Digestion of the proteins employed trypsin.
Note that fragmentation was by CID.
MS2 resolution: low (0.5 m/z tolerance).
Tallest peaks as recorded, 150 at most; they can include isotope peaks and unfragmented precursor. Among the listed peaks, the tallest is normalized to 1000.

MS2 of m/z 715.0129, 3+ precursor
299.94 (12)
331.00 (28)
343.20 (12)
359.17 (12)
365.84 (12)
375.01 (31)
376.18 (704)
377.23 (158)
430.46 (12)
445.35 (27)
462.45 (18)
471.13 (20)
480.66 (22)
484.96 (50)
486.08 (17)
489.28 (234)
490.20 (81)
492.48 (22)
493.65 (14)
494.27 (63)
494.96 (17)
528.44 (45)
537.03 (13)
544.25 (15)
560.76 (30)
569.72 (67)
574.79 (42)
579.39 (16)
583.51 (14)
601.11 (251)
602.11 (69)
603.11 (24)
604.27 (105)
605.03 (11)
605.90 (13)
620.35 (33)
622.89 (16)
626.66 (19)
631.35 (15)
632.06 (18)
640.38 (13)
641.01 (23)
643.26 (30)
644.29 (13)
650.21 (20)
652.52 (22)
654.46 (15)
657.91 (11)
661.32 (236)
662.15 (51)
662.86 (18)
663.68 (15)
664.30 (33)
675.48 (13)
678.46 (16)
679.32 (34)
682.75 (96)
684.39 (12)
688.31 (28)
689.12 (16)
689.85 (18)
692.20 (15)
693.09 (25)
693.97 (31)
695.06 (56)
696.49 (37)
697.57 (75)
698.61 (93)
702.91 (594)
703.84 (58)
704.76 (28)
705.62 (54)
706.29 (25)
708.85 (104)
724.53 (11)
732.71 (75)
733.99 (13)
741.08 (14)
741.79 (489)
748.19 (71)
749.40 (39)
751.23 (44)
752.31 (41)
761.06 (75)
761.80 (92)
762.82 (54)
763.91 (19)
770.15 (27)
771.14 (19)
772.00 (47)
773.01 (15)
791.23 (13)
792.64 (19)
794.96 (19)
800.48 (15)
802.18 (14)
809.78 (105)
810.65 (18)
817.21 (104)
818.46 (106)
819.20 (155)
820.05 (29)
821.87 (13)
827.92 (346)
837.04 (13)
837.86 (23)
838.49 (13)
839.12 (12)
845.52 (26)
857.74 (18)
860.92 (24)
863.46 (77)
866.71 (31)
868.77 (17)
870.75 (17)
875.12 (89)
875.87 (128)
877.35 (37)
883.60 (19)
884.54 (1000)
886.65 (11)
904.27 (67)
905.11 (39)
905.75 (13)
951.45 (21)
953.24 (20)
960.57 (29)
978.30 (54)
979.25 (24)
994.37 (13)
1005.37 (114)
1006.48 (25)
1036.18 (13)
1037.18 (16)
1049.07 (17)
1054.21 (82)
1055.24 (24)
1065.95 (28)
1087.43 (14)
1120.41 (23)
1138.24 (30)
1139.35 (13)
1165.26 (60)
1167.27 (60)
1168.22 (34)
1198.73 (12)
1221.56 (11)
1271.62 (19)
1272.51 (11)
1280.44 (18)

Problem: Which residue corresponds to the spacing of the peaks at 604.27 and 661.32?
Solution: The observed gap, 57.05, agrees with the residue mass of glycine (G), 57.02.

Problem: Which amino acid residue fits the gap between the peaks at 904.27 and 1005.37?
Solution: The gap is 101.10, which matches threonine (T), residue mass 101.05.

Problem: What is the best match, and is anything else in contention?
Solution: [TMT6plex]-TNGVTDSTC[Carbamidomethyl]DDSGDLK[TMT6plex]
ID confidence: very high

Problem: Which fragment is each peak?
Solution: 376.18 = y1 | 377.23 = y1 M+1 | 489.28 = y2 | 490.20 = y2 M+1 | 569.72 = y8²⁺ | 601.11 = b4 | 602.11 = b4 M+1 | 604.27 = y3 | 620.35 = y9²⁺ | 643.26 = y4-H2O | 644.29 = y4-H2O M+1 | 661.32 = y4 | 662.15 = y4 M+1 | 698.61 = b11²⁺ | 708.85 = precursor-H2O³⁺ | 741.79 = b12²⁺ | 761.80 = b13-H2O²⁺ or b13-NH3²⁺ | 817.21 = b6 | 819.20 = b14-H2O²⁺ or b14-NH3²⁺ | 827.92 = b14²⁺ | 863.46 = y6 | 875.87 = b15-H2O²⁺ or b15-NH3²⁺ | 884.54 = b15²⁺ | 904.27 = b7 | 905.11 = b7 M+1 | 978.30 = y7 | 979.25 = y7 M+1 | 1005.37 = b8 | 1006.48 = b8 M+1

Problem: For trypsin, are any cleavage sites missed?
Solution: None.